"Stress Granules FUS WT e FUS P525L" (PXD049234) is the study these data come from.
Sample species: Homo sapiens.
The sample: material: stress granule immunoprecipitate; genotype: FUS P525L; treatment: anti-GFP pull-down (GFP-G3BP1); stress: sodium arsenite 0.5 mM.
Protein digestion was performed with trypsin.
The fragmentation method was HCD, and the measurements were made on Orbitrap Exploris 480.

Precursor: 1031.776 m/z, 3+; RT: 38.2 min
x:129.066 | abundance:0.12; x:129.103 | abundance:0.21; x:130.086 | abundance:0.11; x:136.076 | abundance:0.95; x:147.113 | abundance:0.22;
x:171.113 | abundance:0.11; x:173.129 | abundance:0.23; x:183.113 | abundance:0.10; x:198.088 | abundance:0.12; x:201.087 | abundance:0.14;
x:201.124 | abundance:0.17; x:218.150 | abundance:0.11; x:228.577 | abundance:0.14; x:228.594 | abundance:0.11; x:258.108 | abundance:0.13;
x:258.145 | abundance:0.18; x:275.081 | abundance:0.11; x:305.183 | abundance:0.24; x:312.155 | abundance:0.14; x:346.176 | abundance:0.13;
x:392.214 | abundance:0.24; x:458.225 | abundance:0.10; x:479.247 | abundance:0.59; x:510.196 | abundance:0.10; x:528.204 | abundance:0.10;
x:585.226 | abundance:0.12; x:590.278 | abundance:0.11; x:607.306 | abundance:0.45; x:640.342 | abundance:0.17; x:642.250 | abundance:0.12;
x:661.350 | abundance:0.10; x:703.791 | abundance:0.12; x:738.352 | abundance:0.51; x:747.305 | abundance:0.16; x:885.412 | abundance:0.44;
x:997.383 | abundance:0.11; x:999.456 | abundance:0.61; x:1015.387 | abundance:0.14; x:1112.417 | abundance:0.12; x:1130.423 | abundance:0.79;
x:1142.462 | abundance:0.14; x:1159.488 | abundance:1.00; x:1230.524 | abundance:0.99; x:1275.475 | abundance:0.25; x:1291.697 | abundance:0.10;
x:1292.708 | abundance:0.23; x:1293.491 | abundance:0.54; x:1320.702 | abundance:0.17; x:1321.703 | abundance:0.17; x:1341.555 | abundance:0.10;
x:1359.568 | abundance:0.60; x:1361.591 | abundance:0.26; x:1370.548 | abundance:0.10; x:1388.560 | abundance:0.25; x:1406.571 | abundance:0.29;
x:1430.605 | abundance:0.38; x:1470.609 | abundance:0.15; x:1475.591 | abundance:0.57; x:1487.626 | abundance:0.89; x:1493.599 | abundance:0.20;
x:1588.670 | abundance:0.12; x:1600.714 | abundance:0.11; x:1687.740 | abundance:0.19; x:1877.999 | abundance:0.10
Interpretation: GTGAGGDSGPEEDYLSLGAEAC[+57.0215]NFMQSSSAK (very high)
Modifications: carbamidomethylation on C22 | Calculated monoisotopic mass: 3092.2975 Da | Matched intensity: 82% | Taxon: Homo sapiens | Stretches of unproven order: G1-D13
Matched peaks: 129.07 -> GA internal, 129.10 -> y1-H2O, 130.09 -> y1-NH3, 136.08 -> immonium Y, 147.11 -> y1, 171.11 -> LG internal, 198.09 -> b3-H2O, 201.09 -> AE internal, 201.12 -> y2-NH3, 218.15 -> y2, 258.11 -> GAE internal, 258.15 -> SLG internal, 275.08 -> C[+57.0215]N internal, 305.18 -> y3, 392.21 -> y4, 479.25 -> y5, 585.23 -> b8-H2O, 590.28 -> y6-NH3, 607.31 -> y6, 642.25 -> b9-H2O, 738.35 -> y7, 885.41 -> y8, 997.38 -> b12-H2O, 999.46 -> y9, 1112.42 -> b13-H2O, 1130.42 -> b13, 1142.46 -> y10-NH3, 1159.49 -> y10, 1230.52 -> y11, 1275.48 -> b14-H2O, 1293.49 -> b14, 1341.56 -> y12-H2O, 1359.57 -> y12, 1388.56 -> b15-H2O, 1406.57 -> b15, 1430.61 -> y13, 1470.61 -> y14-NH3, 1475.59 -> b16-H2O, 1487.63 -> y14, 1493.60 -> b16, 1588.67 -> b17-H2O, 1600.71 -> y15, 1687.74 -> y16